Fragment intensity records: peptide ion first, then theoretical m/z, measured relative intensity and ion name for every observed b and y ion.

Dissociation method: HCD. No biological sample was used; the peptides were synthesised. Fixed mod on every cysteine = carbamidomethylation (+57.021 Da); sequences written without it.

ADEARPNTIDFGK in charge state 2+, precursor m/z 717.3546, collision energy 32
147.1128 (24%) y1
187.0713 (7%) b2
204.1343 (48%) y2
316.1139 (5%) b3
351.2027 (59%) y3
387.1510 (2%) b4
428.2014 (3%) b8 2+
466.2296 (19%) y4
542.2569 (5%) b10 2+
543.2521 (14%) b5
559.8013 (16%) y10 2+
579.3137 (3%) y5
624.3226 (25%) y11 2+
644.3018 (1%) b12 2+
680.3614 (2%) y6
681.8361 (2%) y12 2+
754.3478 (5%) b7
855.3955 (14%) b8
891.4570 (13%) y8
968.4796 (12%) b9
1047.5582 (1%) y9
1083.5065 (100%) b10
1230.5750 (17%) b11
1247.6378 (1%) y11
1287.5964 (18%) b12

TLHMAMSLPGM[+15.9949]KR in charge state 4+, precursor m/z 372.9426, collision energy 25
175.1190 (12%) y1
215.1390 (1%) b2
242.1228 (1%) b4 2+
277.6414 (1%) b5 2+
302.6654 (100%) y5 2+
352.1979 (19%) b3
359.2074 (9%) y6 2+
402.7234 (17%) y7 2+
425.5437 (13%) y11 3+
463.2384 (20%) y12 3+
468.2437 (8%) y8 2+
503.7623 (8%) y9 2+
507.2708 (12%) y4
554.2755 (17%) b5
569.2825 (8%) y10 2+
604.3235 (65%) y5
637.8120 (2%) y11 2+
717.4076 (2%) y6
772.3480 (4%) b7
804.4396 (4%) y7

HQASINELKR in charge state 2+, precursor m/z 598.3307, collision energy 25
175.1190 (13%) y1
266.1248 (60%) b2
337.1619 (6%) b3
416.2980 (6%) y3
529.8013 (52%) y9 2+
659.3835 (6%) y5
859.4996 (12%) y7
930.5367 (100%) y8
1021.5425 (11%) b9
1058.5953 (27%) y9

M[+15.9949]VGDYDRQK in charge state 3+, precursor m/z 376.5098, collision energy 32
147.1128 (100%) y1
216.1399 (35%) y3 2+
355.1850 (88%) y5 2+
412.6985 (10%) y6 2+
431.2725 (23%) y3
441.2092 (48%) y7 2+
546.2994 (48%) y4
709.3628 (24%) y5
824.3897 (9%) y6

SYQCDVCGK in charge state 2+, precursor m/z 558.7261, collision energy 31
147.1128 (6%) y1
204.1343 (23%) y2
251.1026 (30%) b2
364.1649 (59%) y3
369.6491 (2%) y6 2+
379.1612 (10%) b3
433.6784 (19%) y7 2+
463.2333 (23%) y4
515.2100 (7%) y8 2+
539.1918 (2%) b4
578.2603 (36%) y5
654.2188 (1%) b5
738.2909 (100%) y6
753.2872 (1%) b6
866.3495 (71%) y7
1029.4128 (1%) y8

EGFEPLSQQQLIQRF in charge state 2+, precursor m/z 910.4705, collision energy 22
187.0713 (2%) b2
322.1874 (21%) y2
334.1397 (10%) b3
450.2459 (30%) y3
463.1823 (22%) b4
563.3300 (20%) y4
673.3192 (9%) b6
676.4141 (10%) y5
679.3830 (100%) y11 2+
743.9042 (22%) y12 2+
760.3512 (4%) b7
804.4727 (12%) y6
827.9310 (22%) b14 2+
932.5312 (14%) y7
1060.5898 (11%) y8
1144.5270 (5%) b10
1147.6218 (23%) y9
1257.6110 (9%) b11
1260.7059 (4%) y10
1357.7587 (38%) y11
1370.6951 (8%) b12
1498.7537 (3%) b13

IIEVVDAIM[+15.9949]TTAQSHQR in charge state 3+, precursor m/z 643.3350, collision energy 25
175.1190 (2%) y1
227.1754 (24%) b2
303.1775 (2%) y2
356.2180 (12%) b3
414.2096 (1%) y7 2+
440.2365 (1%) y3
455.2864 (5%) b4
464.7334 (1%) y8 2+
527.2685 (4%) y4
538.2511 (3%) y9 2+
554.3548 (1%) b5
594.7932 (4%) y10 2+
630.3117 (8%) y11 2+
655.3270 (2%) y5
687.8251 (21%) y12 2+
726.3641 (3%) y6
737.3594 (30%) y13 2+
740.4189 (1%) b7
786.8936 (26%) y14 2+
827.4119 (2%) y7
851.4149 (100%) y15 2+
907.9569 (11%) y16 2+
928.4595 (4%) y8
1075.4949 (4%) y9
1188.5790 (1%) y10
1259.6161 (1%) y11
1374.6431 (1%) y12

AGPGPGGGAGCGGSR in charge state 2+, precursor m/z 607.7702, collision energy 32
129.0659 (1%) b2
175.1190 (1%) y1
226.1186 (2%) b3
262.1510 (1%) y2
283.1401 (8%) b4
319.1725 (1%) y3
376.1939 (2%) y4
380.1928 (1%) b5
418.1774 (1%) y10 2+
437.2143 (2%) b6
466.7038 (57%) y11 2+
494.2358 (2%) b7
495.2145 (14%) y12 2+
536.2245 (1%) y5
543.7409 (100%) y13 2+
551.2573 (1%) b8
572.2516 (19%) y14 2+
593.2460 (7%) y6
622.2944 (1%) b9
664.2831 (4%) y7
721.3046 (8%) y8
778.3260 (13%) y9
835.3475 (13%) y10
932.4003 (34%) y11
989.4218 (21%) y12
1086.4745 (1%) y13

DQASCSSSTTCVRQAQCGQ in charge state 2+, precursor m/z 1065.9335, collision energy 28
147.0764 (15%) y1
204.0979 (16%) y2
244.0928 (93%) b2
315.1299 (62%) b3
364.1285 (100%) y3
402.1619 (32%) b4
492.1871 (39%) y4
562.1926 (22%) b5
649.2246 (11%) b6
736.2567 (21%) b7
847.3839 (93%) y7
908.8722 (18%) y16 2+
944.3907 (28%) y17 2+
946.4523 (33%) y8
964.3882 (18%) b17 2+
1106.4830 (64%) y9
1207.5306 (51%) y10
1308.5784 (42%) y11
1395.6104 (38%) y12